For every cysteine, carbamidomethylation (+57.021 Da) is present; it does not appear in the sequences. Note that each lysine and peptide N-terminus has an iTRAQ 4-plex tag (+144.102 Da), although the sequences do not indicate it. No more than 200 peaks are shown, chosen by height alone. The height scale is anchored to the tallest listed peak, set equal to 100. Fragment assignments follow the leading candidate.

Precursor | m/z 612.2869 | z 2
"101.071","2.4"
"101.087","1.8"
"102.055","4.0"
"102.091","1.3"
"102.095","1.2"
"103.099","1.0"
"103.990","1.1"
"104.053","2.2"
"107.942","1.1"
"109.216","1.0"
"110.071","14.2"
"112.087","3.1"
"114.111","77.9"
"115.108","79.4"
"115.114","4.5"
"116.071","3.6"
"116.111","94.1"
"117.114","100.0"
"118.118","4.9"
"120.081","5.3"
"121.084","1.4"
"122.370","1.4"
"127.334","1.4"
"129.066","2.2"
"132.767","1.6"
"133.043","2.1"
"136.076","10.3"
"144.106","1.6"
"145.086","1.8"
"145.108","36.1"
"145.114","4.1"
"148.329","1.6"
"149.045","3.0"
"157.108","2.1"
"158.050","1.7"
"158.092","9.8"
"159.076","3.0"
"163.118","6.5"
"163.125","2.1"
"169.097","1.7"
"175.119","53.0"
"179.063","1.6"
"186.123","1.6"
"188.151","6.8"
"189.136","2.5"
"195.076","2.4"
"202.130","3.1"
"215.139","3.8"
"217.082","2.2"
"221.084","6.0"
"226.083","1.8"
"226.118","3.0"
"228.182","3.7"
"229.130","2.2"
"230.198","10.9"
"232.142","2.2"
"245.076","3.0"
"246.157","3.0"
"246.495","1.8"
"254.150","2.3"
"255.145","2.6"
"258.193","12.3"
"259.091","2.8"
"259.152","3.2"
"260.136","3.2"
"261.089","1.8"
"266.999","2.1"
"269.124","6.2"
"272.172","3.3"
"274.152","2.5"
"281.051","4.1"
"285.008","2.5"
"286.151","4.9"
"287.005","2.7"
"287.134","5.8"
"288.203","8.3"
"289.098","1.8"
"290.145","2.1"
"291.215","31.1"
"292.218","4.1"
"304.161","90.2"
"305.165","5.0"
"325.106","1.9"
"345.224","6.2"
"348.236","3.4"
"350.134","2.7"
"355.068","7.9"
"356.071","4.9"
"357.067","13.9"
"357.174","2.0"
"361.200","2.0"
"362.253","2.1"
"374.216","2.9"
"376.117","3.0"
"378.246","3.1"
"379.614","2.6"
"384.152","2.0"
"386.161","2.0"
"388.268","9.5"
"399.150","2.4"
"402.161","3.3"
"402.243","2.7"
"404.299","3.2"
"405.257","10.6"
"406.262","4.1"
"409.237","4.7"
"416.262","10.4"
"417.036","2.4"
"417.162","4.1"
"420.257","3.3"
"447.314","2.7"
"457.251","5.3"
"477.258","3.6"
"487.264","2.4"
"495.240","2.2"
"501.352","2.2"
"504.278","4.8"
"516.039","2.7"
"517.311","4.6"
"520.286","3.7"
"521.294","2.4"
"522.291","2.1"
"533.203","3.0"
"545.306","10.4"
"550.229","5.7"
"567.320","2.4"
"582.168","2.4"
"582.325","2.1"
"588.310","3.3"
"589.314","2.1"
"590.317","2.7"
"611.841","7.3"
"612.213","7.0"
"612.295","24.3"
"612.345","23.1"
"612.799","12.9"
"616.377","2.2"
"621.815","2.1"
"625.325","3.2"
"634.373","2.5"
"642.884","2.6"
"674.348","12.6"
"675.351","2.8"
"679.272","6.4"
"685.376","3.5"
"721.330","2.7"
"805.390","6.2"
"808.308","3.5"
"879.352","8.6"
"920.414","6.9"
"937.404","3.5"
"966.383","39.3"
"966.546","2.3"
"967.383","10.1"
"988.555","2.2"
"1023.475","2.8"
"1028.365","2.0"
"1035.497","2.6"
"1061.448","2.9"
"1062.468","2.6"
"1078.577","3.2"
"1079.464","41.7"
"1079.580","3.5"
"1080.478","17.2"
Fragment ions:
m/z 102.055: imm. E
m/z 104.053: imm. M
m/z 112.087: imm. R-NH3
m/z 114.111: tag reporter
m/z 115.108: tag reporter
m/z 115.114: tag reporter
m/z 116.111: tag reporter
m/z 117.114: tag reporter
m/z 118.118: tag reporter+i
m/z 145.108: tag ion
m/z 157.108: y1-H2O
m/z 158.092: y1-NH3
m/z 159.076: internal-SA
m/z 175.119: y1
m/z 217.082: internal-DE-CO
m/z 230.198: a1
m/z 245.076: internal-DE
m/z 258.193: b1
m/z 259.091: internal-EE
m/z 261.089: internal-EM
m/z 286.151: y2-H2O
m/z 287.134: y2-NH3
m/z 304.161: y2
m/z 305.165: y2+i
m/z 345.224: b2
m/z 376.117: internal-EMD
m/z 388.268: a3
m/z 402.161: y3-NH3
m/z 416.262: b3
m/z 417.162: internal-SAEE
m/z 517.311: a4
m/z 533.203: y4-NH3
m/z 545.306: b4
m/z 550.229: y4
m/z 674.348: b5
m/z 675.351: b5+i
m/z 679.272: y5
m/z 805.390: b6
m/z 808.308: y6
m/z 879.352: y7
m/z 920.414: b7
m/z 966.383: y8
m/z 967.383: y8+i
Top candidate: LSAEEMDER
P(correct): 0.99
Modifications: only the fixed ones; Explained intensity: 60%; Backbone bonds with an ion: 8 of 8; Protein: Ras GTPase-activating-like protein IQGAP2 (Iqgap2, Q3UQ44); Location: 23-31; Protein's organism: Mus musculus

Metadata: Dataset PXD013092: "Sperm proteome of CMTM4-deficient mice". Source species: Mus musculus. Conditions of this sample: material: sperm; itraq mix: Cmtm4 knockout and wild type. The proteins were cleaved with trypsin. The experiment used Q Exactive as its mass spectrometer.